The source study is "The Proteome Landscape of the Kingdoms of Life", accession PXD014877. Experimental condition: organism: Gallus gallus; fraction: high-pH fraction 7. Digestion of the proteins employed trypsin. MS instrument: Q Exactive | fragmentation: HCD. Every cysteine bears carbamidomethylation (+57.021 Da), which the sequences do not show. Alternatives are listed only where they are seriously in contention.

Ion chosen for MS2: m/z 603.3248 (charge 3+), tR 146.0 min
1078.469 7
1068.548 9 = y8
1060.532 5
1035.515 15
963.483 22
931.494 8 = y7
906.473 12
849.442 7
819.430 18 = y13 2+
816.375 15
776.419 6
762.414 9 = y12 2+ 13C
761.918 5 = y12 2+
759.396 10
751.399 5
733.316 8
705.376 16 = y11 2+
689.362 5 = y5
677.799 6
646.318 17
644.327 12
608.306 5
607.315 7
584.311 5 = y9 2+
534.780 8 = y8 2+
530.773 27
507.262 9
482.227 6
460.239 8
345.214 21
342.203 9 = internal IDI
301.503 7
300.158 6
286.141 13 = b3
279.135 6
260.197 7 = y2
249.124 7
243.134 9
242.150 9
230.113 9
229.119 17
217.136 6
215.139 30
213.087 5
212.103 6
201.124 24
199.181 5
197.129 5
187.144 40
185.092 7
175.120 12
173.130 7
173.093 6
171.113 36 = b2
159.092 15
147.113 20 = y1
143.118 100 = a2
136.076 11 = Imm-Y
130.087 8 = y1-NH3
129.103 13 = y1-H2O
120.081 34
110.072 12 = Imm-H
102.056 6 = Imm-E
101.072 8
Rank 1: GIDILEVHEIHEYLK, very high
PTMs: none | Precursor error: +0.5 ppm | Share of listed intensity explained: 38% | Cleavages seen: 9 of 14 | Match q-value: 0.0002 | Protein's organism: Gallus gallus | Observed mass: 1806.953 Da | Order not fixed by the main ion series: G1-I2, L5-E6, E9-I10, H11-Y13